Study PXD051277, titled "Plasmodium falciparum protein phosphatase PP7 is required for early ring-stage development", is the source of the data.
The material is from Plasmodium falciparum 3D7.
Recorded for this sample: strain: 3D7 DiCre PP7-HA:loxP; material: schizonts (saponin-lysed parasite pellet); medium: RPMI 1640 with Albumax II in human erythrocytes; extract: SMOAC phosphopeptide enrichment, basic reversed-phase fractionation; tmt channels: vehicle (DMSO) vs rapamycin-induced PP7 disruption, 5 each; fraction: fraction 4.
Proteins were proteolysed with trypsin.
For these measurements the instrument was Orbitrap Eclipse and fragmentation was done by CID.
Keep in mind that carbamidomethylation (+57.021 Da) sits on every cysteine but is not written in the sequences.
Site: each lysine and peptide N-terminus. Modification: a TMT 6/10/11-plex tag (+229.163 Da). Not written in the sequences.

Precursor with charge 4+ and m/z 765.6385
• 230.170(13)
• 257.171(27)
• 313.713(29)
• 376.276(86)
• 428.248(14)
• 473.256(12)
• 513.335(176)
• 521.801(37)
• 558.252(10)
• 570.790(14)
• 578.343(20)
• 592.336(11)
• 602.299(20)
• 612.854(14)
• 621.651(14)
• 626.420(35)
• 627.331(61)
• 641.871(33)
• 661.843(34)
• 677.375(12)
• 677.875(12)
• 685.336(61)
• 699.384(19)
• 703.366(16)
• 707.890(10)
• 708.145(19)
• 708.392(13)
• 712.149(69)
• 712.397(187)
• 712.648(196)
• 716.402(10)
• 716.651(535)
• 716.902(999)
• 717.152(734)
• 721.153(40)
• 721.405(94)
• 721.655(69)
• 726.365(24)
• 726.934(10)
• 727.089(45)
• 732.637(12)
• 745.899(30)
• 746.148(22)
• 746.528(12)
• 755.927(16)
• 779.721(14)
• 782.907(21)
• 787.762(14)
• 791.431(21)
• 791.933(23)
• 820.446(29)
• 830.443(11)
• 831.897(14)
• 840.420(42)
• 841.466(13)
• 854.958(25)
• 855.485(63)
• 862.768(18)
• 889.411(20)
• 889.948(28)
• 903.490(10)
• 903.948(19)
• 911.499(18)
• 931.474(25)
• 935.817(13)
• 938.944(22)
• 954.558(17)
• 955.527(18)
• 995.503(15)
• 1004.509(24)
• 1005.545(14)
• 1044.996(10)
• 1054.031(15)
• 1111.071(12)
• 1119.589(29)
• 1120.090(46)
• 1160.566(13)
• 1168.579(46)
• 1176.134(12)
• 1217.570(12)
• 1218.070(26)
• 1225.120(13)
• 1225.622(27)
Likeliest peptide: NEET[Phospho]KLS[Phospho]EIDVTQVNDIHK, almost certain
Modifications: phosphorylation on T4 and phosphorylation on S7
Elemental formula: C117[13C]12H216N29[15N]3O48P2
Calculated monoisotopic mass: 3058.5234 Da
Mass error: +0.5 ppm
Explained intensity: 26%
Source protein: Telomere repeat-binding zinc finger protein (PF3D7_1209300, Q7KQK4)
Measured neutral mass: 3058.525 Da
Matched peaks:
376.276  y1
513.335  y2
257.171  y2^2
626.420  y3
313.713  y3^2
855.485  y5
428.248  y5^2
954.558  y6
592.336  y8^2
641.871  y9^2
699.384  y10^2
755.927  y11^2
820.446  y12^2
903.948  y13^2
473.256  b2
602.299  b3
570.790  b5^2
627.331  b6^2
831.897  b9^2
889.411  b10^2
938.944  b11^2
1217.570  b16^2
854.958  y13-H3PO4^2
911.499  y14-H3PO4^2
685.336  b4-H3PO4
521.801  b5-H3PO4^2
578.343  b6-H3PO4^2
661.843  b7-H3PO4^2
726.365  b8-H3PO4^2
782.907  b9-H3PO4^2
840.420  b10-H3PO4^2
889.948  b11-H3PO4^2
1004.509  b13-H3PO4^2
1111.071  b15-H3PO4^2
1168.579  b16-H3PO4^2
1225.120  b17-H3PO4^2
230.170  intact tag
1218.070  b16^2 iso1
1225.622  b17-H3PO4^2 iso1